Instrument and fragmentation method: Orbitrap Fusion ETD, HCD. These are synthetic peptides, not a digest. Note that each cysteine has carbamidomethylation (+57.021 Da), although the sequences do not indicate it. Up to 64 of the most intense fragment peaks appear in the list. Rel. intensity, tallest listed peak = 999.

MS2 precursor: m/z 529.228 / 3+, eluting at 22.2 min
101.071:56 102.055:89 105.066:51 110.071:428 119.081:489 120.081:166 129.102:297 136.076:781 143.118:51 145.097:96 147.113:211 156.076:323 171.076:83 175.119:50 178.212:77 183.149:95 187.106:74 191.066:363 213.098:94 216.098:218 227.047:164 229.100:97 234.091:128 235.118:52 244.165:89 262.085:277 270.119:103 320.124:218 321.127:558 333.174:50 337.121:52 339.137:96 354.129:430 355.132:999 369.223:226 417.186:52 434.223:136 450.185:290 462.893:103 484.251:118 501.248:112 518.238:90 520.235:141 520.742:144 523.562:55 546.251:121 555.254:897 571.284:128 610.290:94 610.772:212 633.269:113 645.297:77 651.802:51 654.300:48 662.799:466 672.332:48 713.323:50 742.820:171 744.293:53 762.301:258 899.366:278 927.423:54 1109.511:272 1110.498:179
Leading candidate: TCSQPLHEDTFGGH
Assignment confidence: very high, 99%
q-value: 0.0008 | Neutral mass: 1584.662 Da | Termini: one end was not made by the enzyme | Order taken from the database: S3-Q4, P5-L6
Interpreted peaks:
156.076	y1
213.098	y2
270.119	y3
417.186	y4
518.238	y5
633.269	y6
762.301	y7
899.366	y8
450.185	y8^2
1109.511	y10
555.254	y10^2
662.799	y12^2
742.820	y13^2
262.085	b2
744.293	y7-H2O
546.251	y10-H2O^2
610.772	y11-NH3^2
234.091	a2
321.127	a3
216.098	int(SQ)
101.071	Q immonium
102.055	E immonium
110.071	H immonium
120.081	F immonium
1110.498	y10+i